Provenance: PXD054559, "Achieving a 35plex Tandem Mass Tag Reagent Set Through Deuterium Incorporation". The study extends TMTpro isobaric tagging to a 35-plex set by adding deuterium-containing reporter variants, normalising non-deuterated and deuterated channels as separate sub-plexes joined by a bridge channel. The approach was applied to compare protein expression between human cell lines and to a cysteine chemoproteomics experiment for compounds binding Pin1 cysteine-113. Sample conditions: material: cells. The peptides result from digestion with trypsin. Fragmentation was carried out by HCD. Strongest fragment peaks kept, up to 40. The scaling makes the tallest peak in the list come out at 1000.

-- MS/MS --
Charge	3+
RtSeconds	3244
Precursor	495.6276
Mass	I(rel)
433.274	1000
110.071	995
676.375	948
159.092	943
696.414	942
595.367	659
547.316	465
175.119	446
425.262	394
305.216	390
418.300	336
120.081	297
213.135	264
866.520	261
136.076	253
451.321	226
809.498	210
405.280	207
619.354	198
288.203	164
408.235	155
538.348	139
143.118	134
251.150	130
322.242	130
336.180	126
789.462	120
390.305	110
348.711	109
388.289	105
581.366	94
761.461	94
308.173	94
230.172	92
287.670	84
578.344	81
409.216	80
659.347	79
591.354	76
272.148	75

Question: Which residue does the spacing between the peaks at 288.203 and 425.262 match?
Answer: With a residue mass of 137.059, histidine (H) matches the gap of 137.059.

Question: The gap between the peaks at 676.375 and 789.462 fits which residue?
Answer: The gap is 113.087, which matches leucine or isoleucine (L/I), residue mass 113.084.

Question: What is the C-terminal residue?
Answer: Arginine (R)

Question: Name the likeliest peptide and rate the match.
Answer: [TMTpro]-QWGLTGIHLR (firm)

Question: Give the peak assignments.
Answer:
imm. H	110.071
imm. W	159.092
y1	175.119
y3++	213.135
internal-IH	251.150
y2	288.203
cleaved tag	305.216
internal-GIH	308.173
y6++	348.711
a1	405.280
y3-NH3	408.235
internal-TGIH	409.216
y3	425.262
b1	433.274
y4	538.348
y5-NH3	578.344
a2	591.354
y5	595.367
b2	619.354
b3-NH3	659.347
b3	676.375
y6	696.414
a4	761.461
b4	789.462
y7	809.498
y8	866.520

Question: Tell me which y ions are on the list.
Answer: y1, y2, y3, y4, y5, y6, y7 and y8.

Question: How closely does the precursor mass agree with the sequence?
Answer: A theoretical m/z of 495.6268 puts the error at +1.7 ppm.

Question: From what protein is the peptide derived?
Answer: Chromodomain-helicase-DNA-binding protein 1-like (CHD1L, Q86WJ1), residues 38 to 47.

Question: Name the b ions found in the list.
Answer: b1, b2, b3 and b4.